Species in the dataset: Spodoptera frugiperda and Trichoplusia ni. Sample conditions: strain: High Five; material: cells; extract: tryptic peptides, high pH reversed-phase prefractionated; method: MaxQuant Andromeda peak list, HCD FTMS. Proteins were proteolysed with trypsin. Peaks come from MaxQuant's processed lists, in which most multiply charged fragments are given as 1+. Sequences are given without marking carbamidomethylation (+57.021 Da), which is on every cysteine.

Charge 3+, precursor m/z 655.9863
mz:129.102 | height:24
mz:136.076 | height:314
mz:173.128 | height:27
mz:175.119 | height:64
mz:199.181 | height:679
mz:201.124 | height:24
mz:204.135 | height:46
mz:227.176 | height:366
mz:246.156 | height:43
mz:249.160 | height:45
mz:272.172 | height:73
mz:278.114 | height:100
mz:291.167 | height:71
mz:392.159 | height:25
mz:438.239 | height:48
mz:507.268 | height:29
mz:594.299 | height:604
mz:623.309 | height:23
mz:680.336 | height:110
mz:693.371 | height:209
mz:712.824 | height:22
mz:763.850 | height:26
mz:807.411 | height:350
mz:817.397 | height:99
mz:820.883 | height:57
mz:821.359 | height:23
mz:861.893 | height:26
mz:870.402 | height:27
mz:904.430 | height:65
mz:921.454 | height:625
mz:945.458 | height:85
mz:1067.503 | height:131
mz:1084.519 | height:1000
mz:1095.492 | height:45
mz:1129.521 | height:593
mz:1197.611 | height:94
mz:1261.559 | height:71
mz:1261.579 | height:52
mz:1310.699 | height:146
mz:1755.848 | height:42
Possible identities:
1. IIVDTYGGW(+15.99)GAHGGGAFSGK: 0.70
2. something unlisted: 0.30
Neutral mass: 1964.937 Da
Matched peaks:
mz:129.102 | height:24 | ann:y1-H2O
mz:136.076 | height:314 | ann:imm Y
mz:173.128 | height:27 | ann:unknown
mz:175.119 | height:64 | ann:unknown
mz:199.181 | height:679 | ann:a2
mz:201.124 | height:24 | ann:unknown
mz:204.135 | height:46 | ann:y2
mz:227.176 | height:366 | ann:b2
mz:246.156 | height:43 | ann:unknown
mz:249.160 | height:45 | ann:unknown
mz:272.172 | height:73 | ann:unknown
mz:278.114 | height:100 | ann:int YGG
mz:291.167 | height:71 | ann:y3
mz:392.159 | height:25 | ann:unknown
mz:438.239 | height:48 | ann:y4
mz:507.268 | height:29 | ann:unknown
mz:594.299 | height:604 | ann:unknown
mz:623.309 | height:23 | ann:y7
mz:680.336 | height:110 | ann:y8
mz:693.371 | height:209 | ann:unknown
mz:712.824 | height:22 | ann:y15^2
mz:763.850 | height:26 | ann:unknown
mz:807.411 | height:350 | ann:unknown
mz:817.397 | height:99 | ann:y9
mz:820.883 | height:57 | ann:unknown
mz:821.359 | height:23 | ann:unknown
mz:861.893 | height:26 | ann:y18-NH3^2
mz:870.402 | height:27 | ann:y18^2
mz:904.430 | height:65 | ann:unknown
mz:921.454 | height:625 | ann:unknown
mz:945.458 | height:85 | ann:y11
mz:1067.503 | height:131 | ann:unknown
mz:1084.519 | height:1000 | ann:unknown
mz:1095.492 | height:45 | ann:unknown
mz:1129.521 | height:593 | ann:y12-H2O
mz:1197.611 | height:94 | ann:unknown
mz:1261.559 | height:71 | ann:unknown
mz:1261.579 | height:52 | ann:y14
mz:1310.699 | height:146 | ann:unknown
mz:1755.848 | height:42 | ann:unknown